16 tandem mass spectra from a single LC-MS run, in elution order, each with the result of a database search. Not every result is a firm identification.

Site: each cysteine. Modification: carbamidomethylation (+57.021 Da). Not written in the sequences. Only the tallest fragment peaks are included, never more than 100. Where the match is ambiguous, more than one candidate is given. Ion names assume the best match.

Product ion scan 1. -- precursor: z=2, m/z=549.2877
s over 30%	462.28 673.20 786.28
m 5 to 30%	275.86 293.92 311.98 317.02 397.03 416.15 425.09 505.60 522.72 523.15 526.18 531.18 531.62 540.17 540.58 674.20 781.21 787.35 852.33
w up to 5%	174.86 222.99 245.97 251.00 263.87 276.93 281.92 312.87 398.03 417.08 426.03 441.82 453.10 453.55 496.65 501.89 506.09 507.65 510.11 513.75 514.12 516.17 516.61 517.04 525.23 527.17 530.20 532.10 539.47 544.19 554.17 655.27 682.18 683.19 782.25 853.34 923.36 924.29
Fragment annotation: 245.97: y2+ +AR, 317.02: y3+ +A, 416.15: y4+ +V, 544.19: y5+ +Q, 673.20: y6+ +E, 786.28: y7+ +I, 505.60: y9++ +SH, 311.98: b3+ +SSH, 425.09: b4+ +I, 554.17: b5+ +E, 682.18: b6+ +Q, 781.21: b7+ +V, 852.33: b8+ +A, 293.92: b3-H2O+, 397.03: a4+, 462.28: y8++ or b9++, 540.17: precursor-H2O++, 417.08: y4+ iso1, 426.03: b4+ iso1, 674.20: y6+ iso1, 683.19: b6+ iso1, 782.25: b7+ iso1, 787.35: y7+ iso1, 853.34: b8+ iso1
Likeliest peptide: SSHIEQVAAR
Match probability: 99%
Calculated monoisotopic mass: 1096.5625 Da
Precursor mass error: -1.5 ppm
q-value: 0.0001
Measured neutral mass: 1096.561 Da

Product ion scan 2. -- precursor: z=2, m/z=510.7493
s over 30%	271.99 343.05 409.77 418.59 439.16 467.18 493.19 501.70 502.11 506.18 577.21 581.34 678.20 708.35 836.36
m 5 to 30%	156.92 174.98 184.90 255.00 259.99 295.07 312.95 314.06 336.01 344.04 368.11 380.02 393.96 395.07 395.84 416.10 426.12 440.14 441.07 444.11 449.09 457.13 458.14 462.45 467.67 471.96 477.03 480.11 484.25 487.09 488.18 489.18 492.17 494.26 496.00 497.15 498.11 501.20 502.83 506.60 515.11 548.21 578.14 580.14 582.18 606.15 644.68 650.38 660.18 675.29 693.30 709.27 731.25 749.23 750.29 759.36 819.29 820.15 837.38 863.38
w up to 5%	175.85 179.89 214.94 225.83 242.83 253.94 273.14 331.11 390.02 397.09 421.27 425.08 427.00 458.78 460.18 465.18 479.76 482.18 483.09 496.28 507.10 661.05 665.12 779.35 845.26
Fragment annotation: 174.98: y1+ +R, 271.99: y2+ +P, 343.05: y3+ +A, 506.18: y4+ +Y, 577.21: y5+ +A, 708.35: y6+ +M, 836.36: y7+ +Q, 418.59: y7++, 467.18: y8++ +P, 312.95: b3+ +SPQ, 444.11: b4+ +M, 515.11: b5+ +A, 678.20: b6+ +Y, 749.23: b7+ +A, 255.00: y2-NH3+, 489.18: y4-NH3+, 819.29: y7-NH3+, 295.07: b3-H2O+, 426.12: b4-H2O+, 497.15: b5-H2O+, 660.18: b6-H2O+, 731.25: b7-H2O+, 416.10: a4+, 502.11: precursor-H2O++, 578.14: y5+ iso1, 709.27: y6+ iso1, 837.38: y7+ iso1
Likeliest peptide: SPQMAYAPR
Match probability: 99%
Calculated monoisotopic mass: 1019.4859 Da
Precursor mass error: -1.8 ppm
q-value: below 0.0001
Measured neutral mass: 1019.484 Da

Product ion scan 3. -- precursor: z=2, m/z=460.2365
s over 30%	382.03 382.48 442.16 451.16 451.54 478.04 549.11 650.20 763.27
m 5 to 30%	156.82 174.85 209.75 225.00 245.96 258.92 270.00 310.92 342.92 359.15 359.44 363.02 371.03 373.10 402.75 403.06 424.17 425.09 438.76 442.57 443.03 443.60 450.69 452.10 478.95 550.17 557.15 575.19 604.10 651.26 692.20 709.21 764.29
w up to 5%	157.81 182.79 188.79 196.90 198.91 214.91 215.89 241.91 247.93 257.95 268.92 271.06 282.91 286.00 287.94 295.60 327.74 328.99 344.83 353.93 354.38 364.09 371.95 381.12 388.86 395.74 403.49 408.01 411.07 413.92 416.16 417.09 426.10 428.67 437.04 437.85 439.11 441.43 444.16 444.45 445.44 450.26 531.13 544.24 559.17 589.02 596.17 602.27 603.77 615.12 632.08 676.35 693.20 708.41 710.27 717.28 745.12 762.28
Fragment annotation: 174.85: y1+ +R, 363.02: y3+ +GM, 478.04: y4+ +D, 549.11: y5+ +A, 650.20: y6+ +T, 763.27: y7+ +I, 382.03: y7++, 156.82: b2+ +GV, 270.00: b3+ +I, 371.03: b4+ +T, 442.16: b5+ +A, 557.15: b6+ +D, 531.13: y5-H2O+, 632.08: y6-H2O+, 424.17: b5-H2O+, 596.17: b7-H2O+, 451.54: precursor-H2O++, 364.09: y3+ iso1, 371.95: b4+ iso1, 478.95: y4+ iso1, 550.17: y5+ iso1, 651.26: y6+ iso1, 764.29: y7+ iso1
Likeliest peptide: GVITADGMR
Match probability: 99%
Calculated monoisotopic mass: 918.4593 Da
Precursor mass error: -0.9 ppm
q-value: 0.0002
Measured neutral mass: 918.458 Da

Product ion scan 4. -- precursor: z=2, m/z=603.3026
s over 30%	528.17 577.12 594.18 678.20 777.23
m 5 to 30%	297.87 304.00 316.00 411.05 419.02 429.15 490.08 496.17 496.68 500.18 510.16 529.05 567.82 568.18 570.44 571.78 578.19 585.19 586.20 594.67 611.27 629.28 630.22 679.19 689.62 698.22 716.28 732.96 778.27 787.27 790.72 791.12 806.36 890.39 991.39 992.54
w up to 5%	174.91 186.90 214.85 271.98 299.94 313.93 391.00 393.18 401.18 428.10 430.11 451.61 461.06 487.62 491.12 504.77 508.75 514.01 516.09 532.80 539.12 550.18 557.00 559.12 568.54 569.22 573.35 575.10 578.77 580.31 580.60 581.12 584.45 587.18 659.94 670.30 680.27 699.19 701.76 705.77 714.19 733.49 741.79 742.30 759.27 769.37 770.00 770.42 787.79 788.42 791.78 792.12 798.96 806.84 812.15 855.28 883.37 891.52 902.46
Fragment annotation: 174.91: y1+ +R, 304.00: y2+ +E, 419.02: y3+ +D, 490.08: y4+ +A, 577.12: y5+ +S, 678.20: y6+ +T, 777.23: y7+ +V, 890.39: y8+ +L, 991.39: y9+ +T, 496.17: y9++, 316.00: b3+ +DVT, 429.15: b4+ +L, 528.17: b5+ +V, 629.28: b6+ +T, 716.28: b7+ +S, 787.27: b8+ +A, 902.46: b9+ +D, 559.12: y5-H2O+, 411.05: b4-H2O+, 510.16: b5-H2O+, 611.27: b6-H2O+, 698.22: b7-H2O+, 769.37: b8-H2O+, 186.90: a2+, 594.18: precursor-H2O++, 430.11: b4+ iso1, 491.12: y4+ iso1, 529.05: b5+ iso1, 578.19: y5+ iso1, 630.22: b6+ iso1, 679.19: y6+ iso1, 699.19: b7-H2O+ iso1, 778.27: y7+ iso1, 891.52: y8+ iso1, 992.54: y9+ iso1
Likeliest peptide: DVTLVTSADER
Match probability: 99%
Calculated monoisotopic mass: 1204.5935 Da
Precursor mass error: -2.4 ppm
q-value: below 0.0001
Measured neutral mass: 1204.591 Da

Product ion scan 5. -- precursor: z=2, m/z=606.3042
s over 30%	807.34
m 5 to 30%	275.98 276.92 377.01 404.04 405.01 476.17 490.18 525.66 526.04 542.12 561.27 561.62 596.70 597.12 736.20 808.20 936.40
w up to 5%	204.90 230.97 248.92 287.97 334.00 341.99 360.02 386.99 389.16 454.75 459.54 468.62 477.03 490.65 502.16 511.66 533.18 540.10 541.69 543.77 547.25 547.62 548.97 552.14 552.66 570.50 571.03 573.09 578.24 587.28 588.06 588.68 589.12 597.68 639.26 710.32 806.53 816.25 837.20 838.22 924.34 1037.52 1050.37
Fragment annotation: 389.16: y3+ +TIR, 476.17: y4+ +S, 639.26: y5+ +Y, 710.32: y6+ +A, 807.34: y7+ +P, 404.04: y7++, 936.40: y8+ +E, 468.62: y8++, 542.12: y9++ +F, 275.98: b3+ +AGF, 405.01: b4+ +E, 573.09: b6+ +PA, 736.20: b7+ +Y, 533.18: y9-H2O++, 561.62: y10-H2O++, 386.99: b4-H2O+, 377.01: a4+, 597.12: precursor-H2O++, 477.03: y4+ iso1, 808.20: y7+ iso1
Likeliest peptide: AGFEPAYSTIR
Match probability: 99%
Calculated monoisotopic mass: 1210.5982 Da
Precursor mass error: -3.6 ppm
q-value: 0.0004
Measured neutral mass: 1210.594 Da

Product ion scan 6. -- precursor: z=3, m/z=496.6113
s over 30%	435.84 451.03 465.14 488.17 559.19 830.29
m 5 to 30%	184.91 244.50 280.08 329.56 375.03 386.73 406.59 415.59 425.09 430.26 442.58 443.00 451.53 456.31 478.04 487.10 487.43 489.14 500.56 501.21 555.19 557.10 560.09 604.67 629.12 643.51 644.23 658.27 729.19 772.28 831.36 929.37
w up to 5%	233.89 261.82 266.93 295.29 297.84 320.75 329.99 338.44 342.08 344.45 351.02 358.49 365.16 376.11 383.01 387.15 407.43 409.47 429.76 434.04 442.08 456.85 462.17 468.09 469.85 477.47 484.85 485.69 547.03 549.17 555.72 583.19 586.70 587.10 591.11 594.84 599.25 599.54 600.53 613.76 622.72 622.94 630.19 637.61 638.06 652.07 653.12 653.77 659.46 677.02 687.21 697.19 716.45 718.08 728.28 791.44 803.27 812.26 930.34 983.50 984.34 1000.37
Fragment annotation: 830.29: y8+, 658.27: b6+, 329.56: b6++, 244.50: y4++ or b4++, 375.03: y3+ or b3+, 488.17: y4+ or b4+, 557.10: b11++ or y11++, 659.46: b6+ iso1, 831.36: y8+ iso1
Likeliest peptide: (+42.01)-M(+15.99)QGLLGGIATLLSR
Match probability: 30%
Close rivals: (+42.01)-M(+15.99)QGLLGGITALLSR (confidence 10%); something else (confidence 60%)
The order of two neighbouring residues is in doubt.
Measured neutral mass: 1486.812 Da

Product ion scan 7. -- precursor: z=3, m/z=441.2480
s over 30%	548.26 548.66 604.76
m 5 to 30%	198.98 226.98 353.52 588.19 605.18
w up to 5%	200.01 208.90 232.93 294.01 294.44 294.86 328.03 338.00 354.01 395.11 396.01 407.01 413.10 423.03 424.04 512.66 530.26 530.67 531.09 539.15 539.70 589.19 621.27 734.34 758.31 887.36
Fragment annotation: 758.31: y6+, 887.36: y7+ +E, 512.66: y8++ +H, 548.26: y9++ +A, 604.76: y10++ +I, 226.98: b2+ +II, 621.27: b6+, 734.34: b7+ +I, 198.98: a2+
Likeliest peptide: IIAHEGIFFFK
Match probability: 99%
Calculated monoisotopic mass: 1320.7230 Da
Precursor mass error: -0.7 ppm
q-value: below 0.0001
Measured neutral mass: 1320.722 Da

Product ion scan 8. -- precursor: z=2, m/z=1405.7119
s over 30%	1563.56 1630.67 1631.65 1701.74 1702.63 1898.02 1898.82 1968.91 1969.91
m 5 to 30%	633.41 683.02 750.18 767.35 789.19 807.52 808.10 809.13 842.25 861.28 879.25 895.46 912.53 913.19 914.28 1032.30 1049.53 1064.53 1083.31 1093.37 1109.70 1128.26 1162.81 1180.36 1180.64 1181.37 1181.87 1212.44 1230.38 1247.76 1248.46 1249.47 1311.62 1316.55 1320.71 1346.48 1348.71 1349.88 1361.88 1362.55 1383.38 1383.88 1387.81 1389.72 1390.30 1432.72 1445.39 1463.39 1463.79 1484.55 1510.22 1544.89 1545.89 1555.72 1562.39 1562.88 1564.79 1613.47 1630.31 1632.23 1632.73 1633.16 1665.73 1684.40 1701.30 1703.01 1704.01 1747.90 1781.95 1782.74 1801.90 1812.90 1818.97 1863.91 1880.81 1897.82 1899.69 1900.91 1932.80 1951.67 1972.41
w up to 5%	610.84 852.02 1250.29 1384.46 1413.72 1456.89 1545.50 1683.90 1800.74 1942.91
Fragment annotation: 879.25: y9+, 1064.53: y11+ +AN, 1248.46: y13+ +PS, 767.35: y16++ +ATL, 1630.67: y17+ +P, 1701.74: y18+ +A, 1898.02: y20+ +PV, 1968.91: y21+ +A, 842.25: b9+, 913.19: b10+ +A, 1180.36: b13+ +PVA, 1348.71: b15+ +PA, 1562.88: b17+ +TL, 861.28: y9-H2O+, 1880.81: y20-NH3+, 895.46: b10-H2O+, 1432.72: b16-NH3+, 1349.88: b15+ iso1, 1631.65: y17+ iso1, 1702.63: y18+ iso1, 1969.91: y21+ iso1
Likeliest peptide: GNLDSGANIAPVAPATLPSANAATTTADTK
Match probability: 90%
Calculated monoisotopic mass: 2809.4094 Da
Precursor mass error: -0.0 ppm
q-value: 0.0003
Measured neutral mass: 2809.409 Da

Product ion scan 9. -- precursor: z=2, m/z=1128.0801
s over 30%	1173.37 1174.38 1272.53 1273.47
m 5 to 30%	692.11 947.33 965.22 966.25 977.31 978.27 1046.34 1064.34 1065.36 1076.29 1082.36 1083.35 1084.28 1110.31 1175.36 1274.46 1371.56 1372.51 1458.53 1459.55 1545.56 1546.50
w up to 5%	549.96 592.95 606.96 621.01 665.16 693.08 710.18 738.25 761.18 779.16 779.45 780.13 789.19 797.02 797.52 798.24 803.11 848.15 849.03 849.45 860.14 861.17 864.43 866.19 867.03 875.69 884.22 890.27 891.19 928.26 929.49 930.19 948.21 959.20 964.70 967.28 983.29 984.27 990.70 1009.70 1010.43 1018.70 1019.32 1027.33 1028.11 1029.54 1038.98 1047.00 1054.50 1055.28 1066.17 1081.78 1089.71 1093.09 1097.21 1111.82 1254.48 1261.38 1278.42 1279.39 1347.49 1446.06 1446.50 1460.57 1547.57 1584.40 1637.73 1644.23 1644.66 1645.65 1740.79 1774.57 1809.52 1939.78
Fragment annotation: 890.27: y9+, 977.31: y10+ +S, 1076.29: y11+ +V, 1173.37: y12+ +P, 1272.53: y13+ +V, 1371.56: y14+ +V, 1458.53: y15+ +S, 1545.56: y16+ +S, 1644.66: y17+ +V, 884.22: b9+, 983.29: b10+ +V, 1082.36: b11+ +V, 1278.42: b13+ +PV, 959.20: y10-H2O+, 592.95: b6-H2O+, 692.11: b7-H2O+, 779.16: b8-H2O+, 866.19: b9-H2O+, 965.22: b10-H2O+, 1064.34: b11-H2O+, 867.03: b9-H2O+ iso1, 891.19: y9+ iso1, 966.25: b10-H2O+ iso1, 978.27: y10+ iso1, 1065.36: b11-H2O+ iso1, 1083.35: b11+ iso1, 1174.38: y12+ iso1, 1273.47: y13+ iso1, 1279.39: b13+ iso1, 1372.51: y14+ iso1, 1459.55: y15+ iso1, 1546.50: y16+ iso1, 1645.65: y17+ iso1
Likeliest peptide: TFYGAAVSSVVPVSSNATAEAVK
Match probability: 99%
Calculated monoisotopic mass: 2254.1481 Da
Precursor mass error: -1.1 ppm
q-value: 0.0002
Measured neutral mass: 2254.146 Da

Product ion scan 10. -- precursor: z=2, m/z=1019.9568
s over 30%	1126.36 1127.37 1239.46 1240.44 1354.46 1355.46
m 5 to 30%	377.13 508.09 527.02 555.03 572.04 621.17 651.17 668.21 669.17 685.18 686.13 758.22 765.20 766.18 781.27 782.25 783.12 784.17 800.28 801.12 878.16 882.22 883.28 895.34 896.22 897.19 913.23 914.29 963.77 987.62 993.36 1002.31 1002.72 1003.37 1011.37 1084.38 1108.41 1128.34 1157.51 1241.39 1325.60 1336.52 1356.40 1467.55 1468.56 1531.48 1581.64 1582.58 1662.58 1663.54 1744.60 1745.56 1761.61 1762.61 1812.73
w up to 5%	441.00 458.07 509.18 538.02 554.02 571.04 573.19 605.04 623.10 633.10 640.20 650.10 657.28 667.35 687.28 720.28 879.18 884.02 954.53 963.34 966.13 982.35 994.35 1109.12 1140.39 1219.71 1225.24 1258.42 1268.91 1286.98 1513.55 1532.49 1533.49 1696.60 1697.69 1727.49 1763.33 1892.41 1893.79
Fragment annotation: 377.13: y3+ +VMK, 508.09: y4+ +M, 621.17: y5+ +I, 781.27: y6+ +C, 882.22: y7+ +T, 1011.37: y8+ +E, 1126.36: y9+ +D, 1239.46: y10+ +I, 1354.46: y11+ +D, 1467.55: y12+ +L, 1581.64: y13+ +N, 1696.60: y14+ +D, 963.34: y16++ +ND, 458.07: b4+, 572.04: b5+ +N, 685.18: b6+ +L, 800.28: b7+ +D, 913.23: b8+ +I, 1157.51: b10+ +DE, 1258.42: b11+ +T, 1531.48: b13+ +CI, 1662.58: b14+ +M, 1761.61: b15+ +V, 993.36: y8-H2O+, 1108.41: y9-H2O+, 1336.52: y11-H2O+, 441.00: b4-NH3+, 554.02: b5-H2O+, 555.03: b5-NH3+, 668.21: b6-NH3+, 783.12: b7-NH3+, 895.34: b8-H2O+, 896.22: b8-NH3+, 1140.39: b10-NH3+, 1513.55: b13-H2O+, 1744.60: b15-NH3+, 657.28: a6+, 509.18: y4+ iso1, 573.19: b5+ iso1, 784.17: b7-NH3+ iso1, 801.12: b7+ iso1, 883.28: y7+ iso1, 897.19: b8-NH3+ iso1, 914.29: b8+ iso1, 1127.37: y9+ iso1, 1240.44: y10+ iso1, 1355.46: y11+ iso1, 1468.56: y12+ iso1, 1532.49: b13+ iso1, 1663.54: b14+ iso1, 1697.69: y14+ iso1, 1745.56: b15-NH3+ iso1, 1762.61: b15+ iso1
Likeliest peptide: INDDNLDIDETCIMVMK
Match probability: 99%
Calculated monoisotopic mass: 2037.9057 Da
Precursor mass error: -3.3 ppm
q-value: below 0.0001
Measured neutral mass: 2037.899 Da

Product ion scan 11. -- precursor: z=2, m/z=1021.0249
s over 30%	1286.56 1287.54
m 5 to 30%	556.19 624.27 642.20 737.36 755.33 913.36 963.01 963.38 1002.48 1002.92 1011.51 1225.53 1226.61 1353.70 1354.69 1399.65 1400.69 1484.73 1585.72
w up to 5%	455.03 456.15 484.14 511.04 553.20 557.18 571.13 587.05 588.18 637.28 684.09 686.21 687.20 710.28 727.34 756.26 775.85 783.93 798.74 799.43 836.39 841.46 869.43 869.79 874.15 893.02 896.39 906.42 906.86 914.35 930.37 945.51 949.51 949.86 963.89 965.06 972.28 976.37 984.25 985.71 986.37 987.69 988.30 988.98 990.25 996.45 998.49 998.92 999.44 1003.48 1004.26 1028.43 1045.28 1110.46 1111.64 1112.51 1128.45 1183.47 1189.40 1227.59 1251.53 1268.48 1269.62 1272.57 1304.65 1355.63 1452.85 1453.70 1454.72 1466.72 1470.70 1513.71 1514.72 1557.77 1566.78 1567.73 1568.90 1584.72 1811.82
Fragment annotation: 913.36: y7+, 1189.40: y9+ +FE, 1286.56: y10+ +P, 1399.65: y11+ +I, 1470.70: y12+ +A, 1557.77: y13+ +S, 642.20: b7+, 755.33: b8+ +I, 999.44: b10+ +PF, 1128.45: b11+ +E, 1225.53: b12+ +P, 896.39: y7-NH3+, 1268.48: y10-H2O+, 1453.70: y12-NH3+, 553.20: b6-H2O+, 624.27: b7-H2O+, 737.36: b8-H2O+, 1110.46: b11-H2O+, 727.34: a8+, 756.26: b8+ iso1, 914.35: y7+ iso1, 1111.64: b11-H2O+ iso1, 1226.61: b12+ iso1, 1287.54: y10+ iso1, 1400.69: y11+ iso1, 1454.72: y12-NH3+ iso1
Likeliest peptide: IGLEASAIPFEPHEDLFR
Match probability: 90%
Calculated monoisotopic mass: 2040.0316 Da
Precursor mass error: +1.8 ppm
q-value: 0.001
Measured neutral mass: 2040.035 Da

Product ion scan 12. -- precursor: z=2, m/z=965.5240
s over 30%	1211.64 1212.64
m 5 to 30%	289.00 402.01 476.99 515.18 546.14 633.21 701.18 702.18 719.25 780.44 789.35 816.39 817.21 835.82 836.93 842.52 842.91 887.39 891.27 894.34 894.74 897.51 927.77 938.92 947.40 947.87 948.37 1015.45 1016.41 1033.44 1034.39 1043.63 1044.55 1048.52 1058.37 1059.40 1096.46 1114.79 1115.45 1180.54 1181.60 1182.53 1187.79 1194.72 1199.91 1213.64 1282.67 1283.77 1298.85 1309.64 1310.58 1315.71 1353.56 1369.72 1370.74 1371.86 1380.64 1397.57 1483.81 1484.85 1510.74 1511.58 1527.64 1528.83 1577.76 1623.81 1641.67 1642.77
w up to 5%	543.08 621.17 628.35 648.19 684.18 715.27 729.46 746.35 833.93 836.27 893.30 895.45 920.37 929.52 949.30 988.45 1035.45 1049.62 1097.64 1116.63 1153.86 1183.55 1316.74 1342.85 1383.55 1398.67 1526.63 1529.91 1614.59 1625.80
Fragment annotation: 289.00: y3+ +GGR, 402.01: y4+ +I, 515.18: y5+ +I, 628.35: y6+ +L, 729.46: y7+ +T, 929.52: y9+ +LS, 1043.63: y10+ +N, 1114.79: y11+ +A, 1211.64: y12+ +P, 1282.67: y13+ +A, 1369.72: y14+ +S, 1483.81: y16+ +GG, 842.91: y18++ +AE, 648.19: b7+, 719.25: b8+ +A, 887.39: b10+ +PA, 1528.83: b16+, 1641.67: b17+ +I, 543.08: b6-H2O+, 701.18: b8-H2O+, 1397.57: b15-H2O+, 1510.74: b16-H2O+, 1623.81: b17-H2O+, 816.39: y8+ or b9+, 1044.55: y10+ iso1, 1212.64: y12+ iso1, 1283.77: y13+ iso1, 1370.74: y14+ iso1, 1484.85: y16+ iso1, 1529.91: b16+ iso1, 1642.77: b17+ iso1
Likeliest peptide: FVAEGGSAPANLSTLIIGGR
Match probability: 99%
Calculated monoisotopic mass: 1929.0320 Da
Precursor mass error: +0.8 ppm
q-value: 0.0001
Measured neutral mass: 1929.033 Da

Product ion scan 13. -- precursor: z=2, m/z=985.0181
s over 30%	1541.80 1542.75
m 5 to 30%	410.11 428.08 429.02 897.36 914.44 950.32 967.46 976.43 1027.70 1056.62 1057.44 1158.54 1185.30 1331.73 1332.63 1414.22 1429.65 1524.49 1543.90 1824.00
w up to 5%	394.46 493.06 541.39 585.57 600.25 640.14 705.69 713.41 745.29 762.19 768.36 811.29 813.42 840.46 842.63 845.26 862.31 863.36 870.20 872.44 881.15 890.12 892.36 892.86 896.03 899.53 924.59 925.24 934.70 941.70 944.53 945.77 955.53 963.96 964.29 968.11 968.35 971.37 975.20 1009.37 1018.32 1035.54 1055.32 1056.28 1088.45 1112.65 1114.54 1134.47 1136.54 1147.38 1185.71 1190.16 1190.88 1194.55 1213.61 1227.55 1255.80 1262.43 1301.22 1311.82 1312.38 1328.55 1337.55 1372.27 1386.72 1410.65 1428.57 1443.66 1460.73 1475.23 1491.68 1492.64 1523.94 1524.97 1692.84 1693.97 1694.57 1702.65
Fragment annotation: 428.08: y4+, 541.39: y5+ +L, 1112.65: y11+, 1213.61: y12+ +T, 914.44: b9+, 1056.62: b11+ +AA, 1541.80: b15+, 967.46: b10-H2O+, 1410.65: b14-H2O+
Likeliest peptide: AIDVIDETGAAQMLLPPSK
Match probability: 90%
Calculated monoisotopic mass: 1968.0238 Da
Precursor mass error: -1.1 ppm
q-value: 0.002
Measured neutral mass: 1968.022 Da

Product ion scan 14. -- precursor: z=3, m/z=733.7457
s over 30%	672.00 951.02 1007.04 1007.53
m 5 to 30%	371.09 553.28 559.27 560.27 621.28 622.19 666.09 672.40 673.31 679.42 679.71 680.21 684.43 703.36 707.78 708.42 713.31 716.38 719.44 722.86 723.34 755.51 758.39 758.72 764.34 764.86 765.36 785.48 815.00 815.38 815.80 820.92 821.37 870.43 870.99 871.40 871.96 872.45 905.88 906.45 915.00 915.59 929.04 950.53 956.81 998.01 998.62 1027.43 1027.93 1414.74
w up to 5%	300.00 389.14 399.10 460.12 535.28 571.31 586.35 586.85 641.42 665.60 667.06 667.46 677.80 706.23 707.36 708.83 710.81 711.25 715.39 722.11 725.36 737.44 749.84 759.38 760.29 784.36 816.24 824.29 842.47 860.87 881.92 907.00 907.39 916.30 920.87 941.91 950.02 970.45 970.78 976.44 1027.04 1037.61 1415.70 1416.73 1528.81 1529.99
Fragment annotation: 389.14: y3+ +EIK, 460.12: y4+ +A, 559.27: y5+ +V, 672.40: y6+ +I, 785.48: y7+ +L, 586.35: y10++ +DRD, 679.42: y12++ +DA, 723.34: y13++ +S, 758.72: y14++ +A, 815.38: y15++ +L, 871.96: y16++ +L, 915.00: y17++ +S, 951.02: y18++ +A, 1007.53: y19++ +I, 672.00: y19+++, 300.00: b3+ +SVI, 571.31: b6+ +ASL, 684.43: b7+ +L, 842.47: b9+ +AS, 1414.74: b14+, 707.78: b14++, 764.86: b15++ +L, 821.37: b16++ +I, 870.43: b17++ +V, 970.45: b19++ +AE, 1027.43: b20++ +I, 553.28: b6-H2O+, 737.44: b8-H2O+, 673.31: y6+ iso1, 1415.70: b14+ iso1
Likeliest peptide: SVIASLLASDADRDLIVAEIK
Match probability: 99%
Calculated monoisotopic mass: 2198.2158 Da
Precursor mass error: -0.2 ppm
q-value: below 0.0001
Measured neutral mass: 2198.215 Da

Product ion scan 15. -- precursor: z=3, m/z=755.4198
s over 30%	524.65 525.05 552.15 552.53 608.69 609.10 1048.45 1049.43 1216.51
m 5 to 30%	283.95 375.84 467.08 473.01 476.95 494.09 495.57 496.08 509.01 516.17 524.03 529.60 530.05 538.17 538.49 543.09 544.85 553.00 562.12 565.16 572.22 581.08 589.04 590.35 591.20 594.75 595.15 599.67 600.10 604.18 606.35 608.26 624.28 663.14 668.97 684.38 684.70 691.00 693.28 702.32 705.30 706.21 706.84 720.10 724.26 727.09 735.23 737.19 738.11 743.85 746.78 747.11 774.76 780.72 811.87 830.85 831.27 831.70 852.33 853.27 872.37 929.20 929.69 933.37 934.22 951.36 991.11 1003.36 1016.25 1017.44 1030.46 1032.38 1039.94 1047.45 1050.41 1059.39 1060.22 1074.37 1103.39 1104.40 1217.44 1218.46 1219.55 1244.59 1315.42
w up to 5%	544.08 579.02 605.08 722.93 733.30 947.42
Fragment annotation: 604.18: y5+, 705.30: y6+ +T, 852.33: y7+ +F, 951.36: y8+ +V, 1048.45: y9+ +P, 524.65: y9++, 722.93: y13++, 991.11: y18++, 283.95: b3+ +SPV, 524.03: b10++, 1103.39: b11+ +G, 552.15: b11++, 1216.51: b12+ +L, 608.69: b12++, 706.84: b14++ +PV, 830.85: b16++ +FT, 1059.39: b20++, 1030.46: y9-H2O+, 599.67: b12-H2O++, 605.08: y5+ iso1, 1049.43: y9+ iso1, 1104.40: b11+ iso1, 1217.44: b12+ iso1
Likeliest peptide: SPVHQAAELLGLPVFTPVNFK
Match probability: 99%
Calculated monoisotopic mass: 2263.2365 Da
Precursor mass error: +0.5 ppm
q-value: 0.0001
Measured neutral mass: 2263.238 Da

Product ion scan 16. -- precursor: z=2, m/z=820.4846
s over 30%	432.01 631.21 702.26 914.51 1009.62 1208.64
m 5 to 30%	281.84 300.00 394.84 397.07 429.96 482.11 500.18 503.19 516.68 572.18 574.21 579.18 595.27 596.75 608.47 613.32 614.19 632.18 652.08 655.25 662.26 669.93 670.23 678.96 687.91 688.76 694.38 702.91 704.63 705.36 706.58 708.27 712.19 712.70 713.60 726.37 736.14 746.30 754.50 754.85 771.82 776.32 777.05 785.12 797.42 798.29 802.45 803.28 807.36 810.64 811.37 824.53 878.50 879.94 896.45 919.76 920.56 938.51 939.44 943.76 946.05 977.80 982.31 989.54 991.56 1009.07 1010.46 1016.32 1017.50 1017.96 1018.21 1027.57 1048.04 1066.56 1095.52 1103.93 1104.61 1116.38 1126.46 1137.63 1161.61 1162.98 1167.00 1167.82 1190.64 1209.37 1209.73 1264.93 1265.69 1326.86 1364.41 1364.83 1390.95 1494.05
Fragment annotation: 432.01: y4+, 503.19: y5+ +A, 574.21: y6+ +A, 631.21: y7+ +G, 702.26: y8+ +A, 914.51: y10+ +VL, 1027.57: y11+ +I, 500.18: b5+, 613.32: b6+ +L, 726.37: b7+ +I, 938.51: b9+ +VL, 1009.62: b10+ +A, 1066.56: b11+ +G, 1137.63: b12+ +A, 1208.64: b13+ +A, 1265.69: b14+ +G, 1364.83: b15+ +V, 896.45: y10-H2O+, 482.11: b5-H2O+, 595.27: b6-H2O+, 708.27: b7-H2O+, 807.36: b8-H2O+, 920.56: b9-H2O+, 991.56: b10-H2O+, 1190.64: b13-H2O+, 797.42: y9-H2O+ or a8+, 811.37: precursor-H2O++, 632.18: y7+ iso1, 939.44: b9+ iso1, 1010.46: b10+ iso1
Likeliest peptide: ISLADLIVLAGAAGVEK
Match probability: 99%
Calculated monoisotopic mass: 1638.9556 Da
Precursor mass error: -0.6 ppm
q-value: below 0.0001
Measured neutral mass: 1638.955 Da

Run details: Origin (species): Rhizobium cf. leguminosarum. The study examines how Rhizobium leguminosarum metabolises sulfoquinovose by comparing whole-cell proteomes of cultures grown with and without sulfoquinovose. Five biological replicates per growth condition were analysed by label-free quantification. Whole-cell lysates in SDS buffer, acetone precipitation, urea/thiourea resuspension, TCEP reduction, chloroacetamide alkylation, overnight trypsin digestion, C18 StageTip cleanup; label-free DDA on LTQ Orbitrap Elite. Sample conditions: material: whole cell lysate; treatment: sulfoquinovose. The enzyme used for digestion was trypsin. Spectra from LTQ Orbitrap Elite, fragmentation method CID. Fragment tolerance: 0.5 m/z.